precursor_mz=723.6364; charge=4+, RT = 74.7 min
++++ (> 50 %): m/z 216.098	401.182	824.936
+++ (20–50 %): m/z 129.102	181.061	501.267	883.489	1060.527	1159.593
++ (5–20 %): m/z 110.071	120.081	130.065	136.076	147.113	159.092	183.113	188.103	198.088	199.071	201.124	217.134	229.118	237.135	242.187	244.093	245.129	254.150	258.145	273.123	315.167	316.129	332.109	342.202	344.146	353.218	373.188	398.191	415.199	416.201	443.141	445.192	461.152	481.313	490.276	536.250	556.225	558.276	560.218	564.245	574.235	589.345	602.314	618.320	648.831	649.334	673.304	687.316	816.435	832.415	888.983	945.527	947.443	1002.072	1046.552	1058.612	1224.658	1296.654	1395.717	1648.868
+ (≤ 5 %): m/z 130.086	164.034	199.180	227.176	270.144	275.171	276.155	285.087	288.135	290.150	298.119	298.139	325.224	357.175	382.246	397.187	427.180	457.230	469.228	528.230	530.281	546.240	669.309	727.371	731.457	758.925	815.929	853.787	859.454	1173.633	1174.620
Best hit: SQVETDDLILKPGVVHVIDVDRGEEK as its M+1 isotope
Chance of being right: 90%
Close rivals: n/a
PTMs: none; Intensity explained: 60%; Cleavages seen: 18 of 25; Species: Homo sapiens; Neutral mass: 2890.516 Da (M+1 peak); Order not shown by the fragments: S1-Q2, P12-V14, V20-D21, R22-E24
Peak identities:
147.113: y1
276.155: y2
618.320: y5
832.415: y7
947.443: y8
1060.527: y9
1159.593: y10
1296.654: y11
648.831: y11++
1395.717: y12
1648.868: y15
824.936: y15++
888.983: y16++
945.527: y17++
1002.072: y18++
1058.612: y19++
1173.633: y21++
816.435: y22+++
859.454: y23+++
216.098: b2
315.167: b3
129.102: y1-H2O
130.086: y1-NH3
258.145: y2-H2O
445.192: y4-NH3
815.929: y15-H2O++
198.088: b2-H2O
199.071: b2-NH3
298.139: b3-NH3
427.180: b4-NH3
528.230: b5-NH3
188.103: a2
199.180: internal LI-CO
201.124: internal VE-CO
227.176: internal LI
229.118: internal VE
237.135: internal VH
242.187: internal LK
254.150: internal PGV
332.109: internal TDD
342.202: internal DLI
344.146: internal DDL
353.218: internal PGVV
357.175: internal QVE
382.246: internal KPGV
457.230: internal DDLI
461.152: internal ETDD
490.276: internal PGVVH
589.345: internal PGVVHV
110.071: H immonium
649.334: y11++ isotope

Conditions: Species sampled: Homo sapiens. Sample details: clinical group: histologically normal; time: adult; material: frontal cortex; extract: basic reversed-phase peptide fractionation; method: basic reversed-phase fractionation, LTQ Orbitrap Elite; fraction: 08. The sample was digested using trypsin. Fragmentation | HCD.